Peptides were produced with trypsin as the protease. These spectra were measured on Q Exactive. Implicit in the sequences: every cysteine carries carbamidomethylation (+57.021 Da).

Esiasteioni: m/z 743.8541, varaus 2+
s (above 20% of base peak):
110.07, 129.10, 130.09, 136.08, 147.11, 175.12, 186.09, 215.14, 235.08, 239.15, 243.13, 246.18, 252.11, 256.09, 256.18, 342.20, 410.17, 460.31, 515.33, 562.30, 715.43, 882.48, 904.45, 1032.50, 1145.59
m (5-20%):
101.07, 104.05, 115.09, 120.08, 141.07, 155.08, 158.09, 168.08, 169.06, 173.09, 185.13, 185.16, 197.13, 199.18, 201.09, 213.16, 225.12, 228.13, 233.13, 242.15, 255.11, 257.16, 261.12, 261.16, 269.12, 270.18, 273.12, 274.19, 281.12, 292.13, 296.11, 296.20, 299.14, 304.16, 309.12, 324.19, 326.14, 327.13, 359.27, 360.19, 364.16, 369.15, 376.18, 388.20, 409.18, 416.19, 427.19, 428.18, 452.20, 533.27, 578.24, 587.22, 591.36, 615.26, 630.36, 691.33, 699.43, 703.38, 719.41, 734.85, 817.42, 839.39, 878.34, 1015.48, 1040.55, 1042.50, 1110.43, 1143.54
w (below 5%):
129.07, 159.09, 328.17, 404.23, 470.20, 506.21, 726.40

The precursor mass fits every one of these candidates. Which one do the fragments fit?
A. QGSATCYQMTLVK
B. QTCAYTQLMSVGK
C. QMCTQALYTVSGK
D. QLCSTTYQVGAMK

(A)
b and y ions that find a matching peak: 11 for A, 1 for B, 1 for C and 2 for D.

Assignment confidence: 99%
Explained peaks:
| m/z | ion |
|---|---|
| 147.11 | y1 |
| 246.18 | y2 |
| 359.27 | y3 |
| 460.31 | y4 |
| 591.36 | y5 |
| 719.41 | y6 |
| 882.48 | y7 |
| 1042.50 | y8 |
| 1143.54 | y9 |
| 186.09 | b2 |
| 273.12 | b3 |
| 129.10 | y1-H2O |
| 130.09 | y1-NH3 |
| 168.08 | b2-H2O |
| 169.06 | b2-NH3 |
| 255.11 | b3-H2O |
| 256.09 | b3-NH3 |
| 326.14 | b4-H2O |
| 327.13 | b4-NH3 |
| 427.19 | b5-H2O |
| 428.18 | b5-NH3 |
| 587.22 | b6-H2O |
| 878.34 | b8-H2O |
| 1110.43 | b10-H2O |
| 101.07 | a1 |
| 158.09 | a2 |
| 734.85 | p-H2O(2+) |
| 104.05 | imm(M) |
| 136.08 | imm(Y) |